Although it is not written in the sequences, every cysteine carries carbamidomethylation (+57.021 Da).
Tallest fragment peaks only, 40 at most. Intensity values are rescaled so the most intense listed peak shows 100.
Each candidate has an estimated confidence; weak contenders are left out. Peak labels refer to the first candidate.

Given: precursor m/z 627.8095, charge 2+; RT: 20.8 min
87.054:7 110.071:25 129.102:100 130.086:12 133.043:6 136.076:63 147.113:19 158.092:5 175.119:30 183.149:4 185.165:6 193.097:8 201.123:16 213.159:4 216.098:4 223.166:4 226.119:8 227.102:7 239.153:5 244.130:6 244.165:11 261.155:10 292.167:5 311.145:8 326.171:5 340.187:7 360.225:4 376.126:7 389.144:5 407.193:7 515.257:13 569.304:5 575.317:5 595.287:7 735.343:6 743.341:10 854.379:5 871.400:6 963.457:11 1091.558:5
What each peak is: 147.113 -> y1+ | 261.155 -> y2+ | 360.225 -> y3+ | 575.317 -> y5+ | 735.343 -> y6+ | 963.457 -> y8+ | 1091.558 -> y9+ | 292.167 -> b2+ | 407.193 -> b3+ | 129.102 -> y1-H2O+ | 130.086 -> y1-NH3+ | 244.130 -> y2-NH3+ | 376.126 -> CSQ internal | 133.043 -> imm C(cam) | 136.076 -> imm Y
Possible identities:
- YKDICSQVNK, 0.99
Modified residues: only the fixed ones
Monoisotopic mass: 1253.6074 Da
Precursor mass error: -2.4 ppm
Explained intensity: 55%
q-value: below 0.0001
Protein: V-type proton ATPase subunit C (A0A3Q0KVA0)
Residues: 29-38
Protein's organism: Schistosoma mansoni
Residues whose order the peaks leave open: S6-Q7

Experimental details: Source organism: Schistosoma mansoni. Peptides were generated by digestion with trypsin.